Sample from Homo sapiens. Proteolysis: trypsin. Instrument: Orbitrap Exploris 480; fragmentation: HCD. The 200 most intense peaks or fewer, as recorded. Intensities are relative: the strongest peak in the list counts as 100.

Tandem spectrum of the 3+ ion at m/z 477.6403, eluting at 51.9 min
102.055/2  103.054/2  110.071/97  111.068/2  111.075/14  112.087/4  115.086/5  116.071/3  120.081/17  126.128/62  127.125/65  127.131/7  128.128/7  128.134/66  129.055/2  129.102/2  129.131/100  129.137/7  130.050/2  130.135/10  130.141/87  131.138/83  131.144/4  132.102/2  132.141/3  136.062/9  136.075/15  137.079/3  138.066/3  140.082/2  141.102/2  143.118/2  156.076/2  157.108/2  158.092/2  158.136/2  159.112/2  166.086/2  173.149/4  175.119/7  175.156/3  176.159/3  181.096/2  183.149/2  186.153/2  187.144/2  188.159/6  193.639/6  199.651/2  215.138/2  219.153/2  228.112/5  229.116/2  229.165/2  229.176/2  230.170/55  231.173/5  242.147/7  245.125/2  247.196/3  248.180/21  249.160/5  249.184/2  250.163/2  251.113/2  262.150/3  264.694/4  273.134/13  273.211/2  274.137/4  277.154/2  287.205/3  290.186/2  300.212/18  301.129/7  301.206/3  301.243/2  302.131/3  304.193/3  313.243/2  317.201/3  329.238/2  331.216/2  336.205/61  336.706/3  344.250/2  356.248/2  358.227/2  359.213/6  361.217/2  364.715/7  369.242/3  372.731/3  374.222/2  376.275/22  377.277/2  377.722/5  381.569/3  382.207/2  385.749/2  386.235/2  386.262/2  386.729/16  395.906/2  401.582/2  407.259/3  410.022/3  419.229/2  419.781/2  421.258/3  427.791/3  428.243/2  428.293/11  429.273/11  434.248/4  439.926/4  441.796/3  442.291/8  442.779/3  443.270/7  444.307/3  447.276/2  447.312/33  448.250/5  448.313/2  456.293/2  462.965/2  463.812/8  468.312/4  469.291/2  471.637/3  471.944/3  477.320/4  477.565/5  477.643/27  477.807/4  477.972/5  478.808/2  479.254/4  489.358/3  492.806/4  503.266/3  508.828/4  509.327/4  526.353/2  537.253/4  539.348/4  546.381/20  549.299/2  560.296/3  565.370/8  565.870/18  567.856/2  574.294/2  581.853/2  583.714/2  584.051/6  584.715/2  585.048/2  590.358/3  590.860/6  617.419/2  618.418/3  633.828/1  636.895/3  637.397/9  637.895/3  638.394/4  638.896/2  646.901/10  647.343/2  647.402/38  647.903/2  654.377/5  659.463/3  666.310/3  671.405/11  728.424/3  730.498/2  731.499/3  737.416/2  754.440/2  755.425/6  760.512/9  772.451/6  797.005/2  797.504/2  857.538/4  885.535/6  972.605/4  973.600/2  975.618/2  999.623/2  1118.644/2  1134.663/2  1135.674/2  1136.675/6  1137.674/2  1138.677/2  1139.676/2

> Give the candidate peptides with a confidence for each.
#1 [+229.1629]-RVADTIVAK[+229.1629] [near certain]

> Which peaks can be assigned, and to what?
112.087 imm. R-17, 126.128 tag reporter, 127.125 tag reporter, 127.131 tag reporter, 128.128 tag reporter, 128.134 tag reporter, 129.131 tag reporter, 129.137 tag reporter, 130.135 tag reporter, 130.141 tag reporter, 131.138 tag reporter, 131.144 tag reporter, 132.141 tag reporter M+1, 193.639 b1^2, 230.170 whole tag, 231.173 whole tag M+1, 336.205 b4^2, 336.706 b4^2 M+1, 376.275 y1, 377.277 y1 M+1, 377.722 b5-18^2, 386.729 b5^2, 443.270 b6^2, 447.312 y2, 448.313 y2 M+1, 468.312 b2-17, 471.637 precursor-18^3, 477.643 precursor^3, 492.806 b7^2, 539.348 b3-17, 546.381 y3, 654.377 b4-17, 659.463 y4, 671.405 b4, 754.440 b5-18, 755.425 b5-17, 760.512 y5, 772.451 b5, 857.538 a6, 885.535 b6

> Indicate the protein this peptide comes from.
Cytoplasmic dynein 2 heavy chain 1 (DYNC2H1, Q8NCM8), residues 1235 to 1243.